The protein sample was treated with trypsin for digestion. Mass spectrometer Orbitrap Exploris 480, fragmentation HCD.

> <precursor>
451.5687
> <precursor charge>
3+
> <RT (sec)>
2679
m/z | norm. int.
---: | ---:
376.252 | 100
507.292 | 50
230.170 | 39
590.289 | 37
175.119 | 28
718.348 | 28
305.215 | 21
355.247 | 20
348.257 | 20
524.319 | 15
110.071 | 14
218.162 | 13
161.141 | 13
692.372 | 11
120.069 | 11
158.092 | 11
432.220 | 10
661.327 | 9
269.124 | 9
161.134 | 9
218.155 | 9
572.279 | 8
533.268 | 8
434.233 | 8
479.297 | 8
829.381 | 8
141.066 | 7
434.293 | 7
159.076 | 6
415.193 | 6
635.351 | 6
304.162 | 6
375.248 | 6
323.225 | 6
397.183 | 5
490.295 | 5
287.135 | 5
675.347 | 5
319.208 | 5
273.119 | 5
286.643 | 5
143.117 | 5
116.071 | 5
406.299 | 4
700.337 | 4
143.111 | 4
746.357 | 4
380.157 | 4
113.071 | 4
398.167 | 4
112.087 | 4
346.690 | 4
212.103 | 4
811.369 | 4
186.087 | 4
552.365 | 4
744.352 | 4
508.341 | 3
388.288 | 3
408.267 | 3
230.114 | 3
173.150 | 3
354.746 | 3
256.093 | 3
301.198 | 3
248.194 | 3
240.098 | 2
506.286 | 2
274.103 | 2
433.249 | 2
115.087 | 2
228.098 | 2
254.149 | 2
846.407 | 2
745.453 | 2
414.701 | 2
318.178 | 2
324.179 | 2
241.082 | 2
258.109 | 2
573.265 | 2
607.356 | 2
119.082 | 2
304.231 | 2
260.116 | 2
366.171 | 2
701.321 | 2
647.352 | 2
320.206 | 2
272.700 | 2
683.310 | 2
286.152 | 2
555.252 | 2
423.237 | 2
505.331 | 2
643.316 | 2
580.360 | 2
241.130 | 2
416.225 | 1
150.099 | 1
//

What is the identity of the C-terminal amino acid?
R, arginine.

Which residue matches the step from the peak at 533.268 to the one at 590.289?
The gap comes to 57.021. The residue that fits is glycine (G), residue mass 57.021.

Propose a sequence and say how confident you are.
- [TMTpro]-AMQGAGTQER - very high

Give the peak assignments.
R-NH3 immonium 112.087
int(GT-H2O) 141.066
y1-NH3 158.092
int(GT) 159.076
y1 175.119
int(QG) 186.087
int(TQ-H2O) 212.103
int(TQ) 230.114
int(QE-H2O) 240.098
int(QE) 258.109
y2-H2O 286.152
y5-H2O^2 286.643
y2-NH3 287.135
y2 304.162
cleaved tag 305.215
a1 348.257
b1 376.252
y8-H2O^2 414.701
y3-NH3 415.193
y3 432.220
a2 479.297
b2 507.292
y4 533.268
y5-H2O 572.279
y5-NH3 573.265
y5 590.289
a3 607.356
b3 635.351
y6-H2O 643.316
y6 661.327
b4-NH3 675.347
b4 692.372
y7-H2O 700.337
y7-NH3 701.321
y7 718.348
y8-NH3 829.381
y8 846.407

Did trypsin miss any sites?
No missed cleavages.

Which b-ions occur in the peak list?
b1, b2, b3 and b4.

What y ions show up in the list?
y1, y2, y3, y4, y5, y6, y7 and y8.

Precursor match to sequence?
m/z (calc) = 451.5686; error = +0.3 ppm.